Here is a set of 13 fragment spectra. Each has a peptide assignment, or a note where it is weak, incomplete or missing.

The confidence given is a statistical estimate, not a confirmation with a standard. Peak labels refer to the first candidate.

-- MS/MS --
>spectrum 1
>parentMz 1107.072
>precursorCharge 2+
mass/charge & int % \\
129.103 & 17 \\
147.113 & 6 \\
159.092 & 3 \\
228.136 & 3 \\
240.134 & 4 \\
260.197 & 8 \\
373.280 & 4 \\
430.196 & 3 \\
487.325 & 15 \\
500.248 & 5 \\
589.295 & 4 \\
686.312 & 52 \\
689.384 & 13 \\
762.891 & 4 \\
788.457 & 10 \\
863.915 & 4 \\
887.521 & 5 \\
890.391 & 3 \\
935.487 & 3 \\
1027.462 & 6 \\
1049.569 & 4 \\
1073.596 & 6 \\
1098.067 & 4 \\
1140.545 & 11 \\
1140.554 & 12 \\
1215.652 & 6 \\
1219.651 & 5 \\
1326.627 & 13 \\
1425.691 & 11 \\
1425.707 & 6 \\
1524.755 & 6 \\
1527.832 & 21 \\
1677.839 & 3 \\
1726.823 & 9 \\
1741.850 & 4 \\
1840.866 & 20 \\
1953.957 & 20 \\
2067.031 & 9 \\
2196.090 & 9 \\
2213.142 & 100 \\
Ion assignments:
129.103,y1-H2O
147.113,y1
159.092,Imm-W
228.136,internal NL
260.197,y2
373.280,y3
430.196,internal SDNL
487.325,y4
500.248,b4
686.312,b6
689.384,y6
762.891,b13(2+)
788.457,y7
863.915,b15(2+)
887.521,y8
1027.462,b9
1049.569,y18(2+)
1073.596,y9
1098.067,precursor-H2O(2+)
1140.545,b10
1326.627,b11
1425.691,b12
1524.755,b13
1527.832,y13
1726.823,b15
1840.866,b16
1953.957,b17
2067.031,b18
2213.142,precursor
Proposed sequence: DLDRAN(+0.98)GFHLWVVSDNLLK [confident, 99%]
Share of listed intensity explained: 87%
Bonds covered: 12 of 18
Precursor neutral mass: 2212.129 Da
Residues whose order the peaks leave open: L2-R4, A5-N6, G7-H9, S14-D15

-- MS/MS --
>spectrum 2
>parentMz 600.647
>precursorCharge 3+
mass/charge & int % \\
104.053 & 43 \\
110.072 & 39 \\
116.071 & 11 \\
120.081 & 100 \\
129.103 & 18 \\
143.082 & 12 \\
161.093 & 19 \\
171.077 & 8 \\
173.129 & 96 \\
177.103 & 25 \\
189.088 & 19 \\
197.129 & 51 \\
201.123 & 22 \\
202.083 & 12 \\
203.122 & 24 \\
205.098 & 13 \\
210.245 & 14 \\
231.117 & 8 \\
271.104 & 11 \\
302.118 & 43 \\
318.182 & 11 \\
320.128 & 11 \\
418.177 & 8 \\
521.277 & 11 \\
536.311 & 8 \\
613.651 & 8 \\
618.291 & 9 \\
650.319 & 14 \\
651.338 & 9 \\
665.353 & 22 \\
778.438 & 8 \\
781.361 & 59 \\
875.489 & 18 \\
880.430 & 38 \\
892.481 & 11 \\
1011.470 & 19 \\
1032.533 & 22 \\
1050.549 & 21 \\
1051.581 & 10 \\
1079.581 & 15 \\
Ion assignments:
120.081,Imm-F
129.103,y1-H2O
173.129,a2
201.123,b2
318.182,internal FIG
536.311,y4
618.291,b6-H2O
665.353,y5
778.438,y6
892.481,y7
1032.533,y9-H2O
1050.549,y9
Proposed sequence: TVNSSFIGTNLEEFLK via the M+1 peak [probable, 90%]
Share of listed intensity explained: 38%
Bonds covered: 6 of 15
Precursor neutral mass: 1798.919 Da (M+1 peak)
Residues whose order the peaks leave open: T1-V2, N3-I7, G8-T9, E13-K16

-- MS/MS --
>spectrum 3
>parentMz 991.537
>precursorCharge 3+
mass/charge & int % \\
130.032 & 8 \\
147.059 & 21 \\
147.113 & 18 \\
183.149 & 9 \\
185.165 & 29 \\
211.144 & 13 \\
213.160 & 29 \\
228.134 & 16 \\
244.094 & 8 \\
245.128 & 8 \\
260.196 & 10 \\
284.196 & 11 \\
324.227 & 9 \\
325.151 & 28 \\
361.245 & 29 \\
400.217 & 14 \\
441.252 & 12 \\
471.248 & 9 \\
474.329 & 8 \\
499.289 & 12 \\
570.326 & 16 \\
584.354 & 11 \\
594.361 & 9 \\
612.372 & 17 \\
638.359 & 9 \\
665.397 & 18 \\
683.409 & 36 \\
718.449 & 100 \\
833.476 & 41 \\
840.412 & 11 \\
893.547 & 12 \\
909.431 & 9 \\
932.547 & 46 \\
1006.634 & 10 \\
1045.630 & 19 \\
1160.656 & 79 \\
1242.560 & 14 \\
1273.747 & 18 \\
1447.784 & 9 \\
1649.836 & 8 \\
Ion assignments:
147.113,y1
183.149,internal PL-CO
185.165,a2
211.144,internal PL
213.160,b2
228.134,internal GGL
244.094,internal NE
245.128,internal PF
260.196,y2
284.196,b3
324.227,internal PLI
361.245,y3
474.329,y4
499.289,b6
594.361,b7-H2O
612.372,b7
665.397,b8-H2O
683.409,b8
718.449,y6
833.476,y7
893.547,b10
932.547,y8
1006.634,b11
1045.630,y9
1160.656,y10
1273.747,y11
1447.784,y12
1649.836,y14
Proposed sequence: VIATGGLAPLIANESDC[+71.0371]IDIVDPFLTLK via the M+3 peak [probable, 85%]; else anything else [unlikely, 15%]
Precursor neutral mass: 2971.589 Da (M+3 peak)

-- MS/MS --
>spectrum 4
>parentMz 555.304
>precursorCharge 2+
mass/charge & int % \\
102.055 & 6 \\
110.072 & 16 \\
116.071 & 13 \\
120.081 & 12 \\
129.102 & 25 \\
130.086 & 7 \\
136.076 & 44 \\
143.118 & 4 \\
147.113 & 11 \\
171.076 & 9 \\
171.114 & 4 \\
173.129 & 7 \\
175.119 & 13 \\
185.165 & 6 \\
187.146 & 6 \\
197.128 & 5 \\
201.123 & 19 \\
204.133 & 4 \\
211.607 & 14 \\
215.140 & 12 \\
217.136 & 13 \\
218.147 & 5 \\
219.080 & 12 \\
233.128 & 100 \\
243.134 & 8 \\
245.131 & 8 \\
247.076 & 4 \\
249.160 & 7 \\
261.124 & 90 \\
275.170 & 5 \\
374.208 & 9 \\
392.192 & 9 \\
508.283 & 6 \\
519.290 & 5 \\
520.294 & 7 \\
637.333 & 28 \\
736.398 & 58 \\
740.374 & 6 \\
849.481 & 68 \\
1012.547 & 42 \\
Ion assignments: no assignments
Proposed sequence: none found
Precursor neutral mass: 1108.593 Da

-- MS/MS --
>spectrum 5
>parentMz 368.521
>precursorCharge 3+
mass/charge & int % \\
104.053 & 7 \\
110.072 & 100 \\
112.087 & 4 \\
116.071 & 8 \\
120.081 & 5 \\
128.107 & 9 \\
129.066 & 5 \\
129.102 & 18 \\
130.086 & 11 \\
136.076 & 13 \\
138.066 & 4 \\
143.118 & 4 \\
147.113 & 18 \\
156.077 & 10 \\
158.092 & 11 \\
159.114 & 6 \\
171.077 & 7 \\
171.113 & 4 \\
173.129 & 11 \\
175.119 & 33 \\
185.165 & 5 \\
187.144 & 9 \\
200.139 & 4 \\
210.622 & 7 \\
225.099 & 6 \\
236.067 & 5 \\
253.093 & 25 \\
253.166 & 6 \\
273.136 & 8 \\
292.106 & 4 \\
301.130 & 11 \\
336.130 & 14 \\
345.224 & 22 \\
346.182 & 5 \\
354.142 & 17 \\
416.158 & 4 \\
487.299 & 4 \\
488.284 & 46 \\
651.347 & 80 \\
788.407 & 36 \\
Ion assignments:
110.072,Imm-H
112.087,Imm-R-NH3
136.076,Imm-Y
143.118,internal GL-CO
158.092,y1-NH3
171.113,internal GL
173.129,a2
175.119,y1
225.099,internal DH-CO
253.093,internal DH
273.136,internal HY-CO
301.130,internal HY
336.130,internal TDH-H2O
345.224,y3
354.142,internal TDH
416.158,internal DHY
488.284,y4
651.347,y5
788.407,y6
Proposed sequence: VTDHYE(+14.02)GLR [probable, 90%]
Share of listed intensity explained: 74%
Bonds covered: 5 of 8
Precursor neutral mass: 1102.541 Da
Residues whose order the peaks leave open: V1-D3, G7-L8

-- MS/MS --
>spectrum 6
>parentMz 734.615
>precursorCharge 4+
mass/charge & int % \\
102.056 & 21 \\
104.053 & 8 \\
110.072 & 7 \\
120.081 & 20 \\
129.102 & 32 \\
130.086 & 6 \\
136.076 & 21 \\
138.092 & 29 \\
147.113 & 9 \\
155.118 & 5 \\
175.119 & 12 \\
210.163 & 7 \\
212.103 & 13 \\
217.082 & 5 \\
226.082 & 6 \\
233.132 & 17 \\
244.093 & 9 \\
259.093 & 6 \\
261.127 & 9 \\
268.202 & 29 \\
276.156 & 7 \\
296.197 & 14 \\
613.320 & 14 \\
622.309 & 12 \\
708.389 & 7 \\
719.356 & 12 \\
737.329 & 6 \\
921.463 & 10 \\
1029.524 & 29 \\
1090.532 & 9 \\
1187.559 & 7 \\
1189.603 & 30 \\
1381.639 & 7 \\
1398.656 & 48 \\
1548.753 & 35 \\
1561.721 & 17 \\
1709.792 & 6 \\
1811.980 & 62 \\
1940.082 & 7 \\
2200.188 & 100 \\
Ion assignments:
102.056,Imm-E
104.053,Imm-M
110.072,Imm-H
129.102,y1-H2O
130.086,y1-NH3
136.076,Imm-Y
147.113,y1
719.356,y7
1029.524,y10
1090.532,b9
1189.603,b10
1548.753,b13
Proposed sequence: IVEHYHPDVVIMDINMPNVN(+0.98)GVEATK [possible, 50%]; else anything else [possible, 50%]
Precursor neutral mass: 2934.431 Da

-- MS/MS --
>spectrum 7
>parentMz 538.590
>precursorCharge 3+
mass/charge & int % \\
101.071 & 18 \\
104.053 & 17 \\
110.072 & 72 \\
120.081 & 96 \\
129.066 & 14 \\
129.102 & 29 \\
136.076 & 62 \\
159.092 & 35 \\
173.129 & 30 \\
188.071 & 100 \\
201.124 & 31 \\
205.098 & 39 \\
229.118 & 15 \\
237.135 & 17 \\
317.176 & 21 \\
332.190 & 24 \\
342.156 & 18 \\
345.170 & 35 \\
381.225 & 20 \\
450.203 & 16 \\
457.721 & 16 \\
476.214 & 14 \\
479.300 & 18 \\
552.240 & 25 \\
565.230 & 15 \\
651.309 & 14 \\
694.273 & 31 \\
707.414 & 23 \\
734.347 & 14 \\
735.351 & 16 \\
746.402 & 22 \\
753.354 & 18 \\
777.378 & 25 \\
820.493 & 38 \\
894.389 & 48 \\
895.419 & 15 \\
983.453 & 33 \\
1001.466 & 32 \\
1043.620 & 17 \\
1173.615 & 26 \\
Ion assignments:
129.102,y1-H2O
136.076,Imm-Y
450.203,y3
565.230,y4
694.273,y5
894.389,y7
Proposed sequence: ASIYNAVSLEDC[+71.0371]EK via the M+1 peak [probable, 85%]; else anything else [unlikely, 15%]
Precursor neutral mass: 1612.748 Da (M+1 peak)

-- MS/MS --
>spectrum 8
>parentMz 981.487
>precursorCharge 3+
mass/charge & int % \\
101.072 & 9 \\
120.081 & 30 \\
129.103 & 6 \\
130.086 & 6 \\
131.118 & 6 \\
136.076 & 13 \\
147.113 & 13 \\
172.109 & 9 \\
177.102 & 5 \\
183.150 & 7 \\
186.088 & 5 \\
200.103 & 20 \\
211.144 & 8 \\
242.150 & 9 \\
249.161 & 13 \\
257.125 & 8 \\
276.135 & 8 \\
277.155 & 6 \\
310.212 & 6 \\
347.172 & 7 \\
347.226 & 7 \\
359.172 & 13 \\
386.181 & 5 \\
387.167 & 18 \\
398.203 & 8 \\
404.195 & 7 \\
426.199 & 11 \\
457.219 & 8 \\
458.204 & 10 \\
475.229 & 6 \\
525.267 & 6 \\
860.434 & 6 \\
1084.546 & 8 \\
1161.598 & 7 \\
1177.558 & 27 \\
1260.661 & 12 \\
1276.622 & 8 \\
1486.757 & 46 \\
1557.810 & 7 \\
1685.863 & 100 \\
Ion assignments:
101.072,Imm-Q
120.081,Imm-F
129.103,y1-H2O
130.086,y1-NH3
147.113,y1
257.125,internal QAG
276.135,internal AGF
310.212,internal PLV
347.172,internal AGFA
404.195,internal TC[+71.0371]K
860.434,y8
1177.558,y11
1276.622,y12
1486.757,y14
1557.810,y15
Proposed sequence: EM[+15.9949]AIDTC[+71.0371]KQAGFAPLVSTEGEDLDAIK via the M+3 peak [possible, 60%]; else anything else [possible, 40%]
Precursor neutral mass: 2941.439 Da (M+3 peak)

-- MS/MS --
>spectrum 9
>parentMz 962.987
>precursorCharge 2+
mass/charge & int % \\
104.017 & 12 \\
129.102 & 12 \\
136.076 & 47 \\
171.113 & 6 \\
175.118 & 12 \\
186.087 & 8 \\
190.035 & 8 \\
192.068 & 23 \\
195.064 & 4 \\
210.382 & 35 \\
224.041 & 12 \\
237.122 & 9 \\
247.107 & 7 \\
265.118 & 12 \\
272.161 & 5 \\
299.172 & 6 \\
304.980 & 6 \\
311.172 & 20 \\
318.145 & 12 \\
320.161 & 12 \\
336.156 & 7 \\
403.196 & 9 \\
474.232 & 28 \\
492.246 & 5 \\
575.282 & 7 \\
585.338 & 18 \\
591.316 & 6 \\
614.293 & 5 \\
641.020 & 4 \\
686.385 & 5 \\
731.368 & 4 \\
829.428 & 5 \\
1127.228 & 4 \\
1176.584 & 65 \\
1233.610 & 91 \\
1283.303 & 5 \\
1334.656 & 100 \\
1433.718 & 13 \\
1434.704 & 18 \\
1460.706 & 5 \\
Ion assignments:
129.102,a2
136.076,Imm-Y
171.113,internal AV
175.118,y1
237.122,internal YT-CO
247.107,internal YT-H2O
265.118,internal YT
272.161,internal TAV
318.145,internal YTA-H2O
320.161,b3
336.156,internal YTA
403.196,b4-H2O
474.232,b5-H2O
492.246,b5
585.338,y5
591.316,b6
686.385,y6
731.368,b8-H2O
829.428,y7
1176.584,y10
1233.610,y11
1334.656,y12
1433.718,y13
Proposed sequence: GVYTAVTGPSYE(+14.02)TPAE(+14.02)VR [probable, 90%]
Share of listed intensity explained: 73%
Bonds covered: 9 of 17
Precursor neutral mass: 1923.959 Da
Residues whose order the peaks leave open: G1-Y3, T4-A5, P9-Y11, P14-V17

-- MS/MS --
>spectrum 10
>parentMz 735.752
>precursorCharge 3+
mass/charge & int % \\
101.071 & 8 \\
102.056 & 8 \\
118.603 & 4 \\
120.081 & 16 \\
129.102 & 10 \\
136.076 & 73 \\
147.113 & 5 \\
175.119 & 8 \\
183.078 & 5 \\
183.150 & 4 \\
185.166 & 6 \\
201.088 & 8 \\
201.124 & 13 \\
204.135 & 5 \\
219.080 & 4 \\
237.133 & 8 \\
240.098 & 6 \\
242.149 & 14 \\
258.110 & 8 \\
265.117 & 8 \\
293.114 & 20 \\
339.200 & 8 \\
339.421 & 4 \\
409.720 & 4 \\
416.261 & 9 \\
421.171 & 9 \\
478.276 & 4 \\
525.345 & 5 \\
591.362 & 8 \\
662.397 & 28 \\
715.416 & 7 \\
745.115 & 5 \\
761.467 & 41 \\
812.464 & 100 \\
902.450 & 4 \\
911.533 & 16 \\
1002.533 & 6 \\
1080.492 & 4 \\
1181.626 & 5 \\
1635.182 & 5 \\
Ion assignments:
101.071,Imm-Q
102.056,Imm-E
136.076,Imm-Y
175.119,y1
237.133,b2
240.098,internal EQ-H2O
242.149,internal QL
258.110,internal EQ
265.117,internal YE-CO
293.114,internal YE
416.261,y3
421.171,internal YEQ
478.276,b5
591.362,b6
662.397,b7
715.416,y6
761.467,b8
812.464,y7
911.533,y8
1181.626,b11
Proposed sequence: HVAAVLAVYEQLVPALDQLR [confident, 99%]
Share of listed intensity explained: 75%
Bonds covered: 11 of 19
Precursor neutral mass: 2204.234 Da
Residues whose order the peaks leave open: H1-V2, A3-V5, Y9-Q11, A15-D17, Q18-L19

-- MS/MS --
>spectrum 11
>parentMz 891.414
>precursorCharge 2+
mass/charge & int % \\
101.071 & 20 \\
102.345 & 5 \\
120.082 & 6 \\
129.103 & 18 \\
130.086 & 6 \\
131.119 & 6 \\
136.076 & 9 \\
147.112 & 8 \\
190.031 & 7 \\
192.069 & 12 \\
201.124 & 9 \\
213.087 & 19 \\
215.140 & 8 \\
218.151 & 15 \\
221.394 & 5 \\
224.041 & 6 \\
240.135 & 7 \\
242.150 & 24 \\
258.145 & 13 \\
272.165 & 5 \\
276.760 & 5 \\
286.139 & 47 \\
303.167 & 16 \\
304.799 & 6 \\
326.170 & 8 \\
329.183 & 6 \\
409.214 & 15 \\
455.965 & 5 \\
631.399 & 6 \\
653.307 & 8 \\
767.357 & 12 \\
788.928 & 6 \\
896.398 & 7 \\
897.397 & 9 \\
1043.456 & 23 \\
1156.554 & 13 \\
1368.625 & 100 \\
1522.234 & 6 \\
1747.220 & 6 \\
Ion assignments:
101.071,Imm-Q
120.082,Imm-F
129.103,y1-H2O
130.086,y1-NH3
136.076,Imm-Y
147.112,y1
201.124,y2-NH3
213.087,internal PD
218.151,y2
242.150,internal IQ
258.145,a3
286.139,b3
326.170,internal PDL
329.183,y3-H2O
653.307,y5
767.357,y6
896.398,y7
1043.456,y8
1156.554,y9
1368.625,y11
Proposed sequence: GDIQPDLFENE(+14.02)YEAK [likely, 70%]; else GDIQPDLFENEYE(+14.02)AK [unlikely, 15%]; else anything else [unlikely, 15%]
Precursor neutral mass: 1780.813 Da

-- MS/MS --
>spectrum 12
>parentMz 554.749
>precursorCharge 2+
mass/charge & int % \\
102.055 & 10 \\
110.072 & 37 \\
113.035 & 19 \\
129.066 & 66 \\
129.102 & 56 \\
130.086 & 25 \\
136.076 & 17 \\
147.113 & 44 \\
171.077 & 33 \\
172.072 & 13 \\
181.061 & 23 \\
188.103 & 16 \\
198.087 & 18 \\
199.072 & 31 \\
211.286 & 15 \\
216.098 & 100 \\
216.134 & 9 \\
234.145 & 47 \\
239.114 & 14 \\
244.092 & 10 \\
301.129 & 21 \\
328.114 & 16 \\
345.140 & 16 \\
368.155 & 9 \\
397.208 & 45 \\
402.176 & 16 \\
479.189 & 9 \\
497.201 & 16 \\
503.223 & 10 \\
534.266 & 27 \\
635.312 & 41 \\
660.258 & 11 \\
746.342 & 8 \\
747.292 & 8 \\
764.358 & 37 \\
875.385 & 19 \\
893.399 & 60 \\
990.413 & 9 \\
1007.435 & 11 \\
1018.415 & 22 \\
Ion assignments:
102.055,Imm-E
110.072,Imm-H
129.102,y1-H2O
130.086,y1-NH3
136.076,Imm-Y
147.113,y1
188.103,a2
198.087,b2-H2O
199.072,b2-NH3
216.098,b2
216.134,y2-H2O
234.145,y2
239.114,internal TH
244.092,internal NE
301.129,internal HY
328.114,b3-NH3
345.140,b3
368.155,internal ETH
397.208,y3
402.176,internal THY
497.201,internal EETH
534.266,y4
635.312,y5
746.342,y6-H2O
764.358,y6
875.385,y7-H2O
893.399,y7
990.413,y8-NH3
1007.435,y8
Proposed sequence: TNEETHYSK [confident, 99%]
Share of listed intensity explained: 78%
Bonds covered: 8 of 8
Precursor neutral mass: 1107.483 Da
Residues whose order the peaks leave open: none

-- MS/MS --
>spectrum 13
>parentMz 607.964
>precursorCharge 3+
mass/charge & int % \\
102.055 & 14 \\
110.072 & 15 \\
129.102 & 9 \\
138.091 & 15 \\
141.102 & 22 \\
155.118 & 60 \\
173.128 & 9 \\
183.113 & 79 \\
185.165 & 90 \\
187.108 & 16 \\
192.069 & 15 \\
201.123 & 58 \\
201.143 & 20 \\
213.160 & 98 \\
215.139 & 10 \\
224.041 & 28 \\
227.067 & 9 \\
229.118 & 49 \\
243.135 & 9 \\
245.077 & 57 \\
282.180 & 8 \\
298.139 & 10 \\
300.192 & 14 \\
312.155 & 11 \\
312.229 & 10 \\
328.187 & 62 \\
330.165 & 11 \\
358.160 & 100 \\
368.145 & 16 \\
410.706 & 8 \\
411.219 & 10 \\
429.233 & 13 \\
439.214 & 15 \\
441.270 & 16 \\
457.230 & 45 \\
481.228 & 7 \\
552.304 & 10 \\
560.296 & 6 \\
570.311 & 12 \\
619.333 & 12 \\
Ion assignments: no assignments
Proposed sequence: unknown
Precursor neutral mass: 1820.870 Da

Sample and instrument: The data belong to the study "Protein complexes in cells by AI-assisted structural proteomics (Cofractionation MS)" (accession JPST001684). The sample originates from Bacillus subtilis subsp. subtilis str. 168. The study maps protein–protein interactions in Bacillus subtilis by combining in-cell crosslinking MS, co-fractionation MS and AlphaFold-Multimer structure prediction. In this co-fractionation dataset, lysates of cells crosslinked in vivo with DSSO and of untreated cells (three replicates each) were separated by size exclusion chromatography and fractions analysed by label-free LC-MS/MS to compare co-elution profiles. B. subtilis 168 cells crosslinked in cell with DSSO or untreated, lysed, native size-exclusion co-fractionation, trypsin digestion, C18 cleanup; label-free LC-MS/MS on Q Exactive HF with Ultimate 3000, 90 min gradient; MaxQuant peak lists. Proteolytic enzyme: trypsin.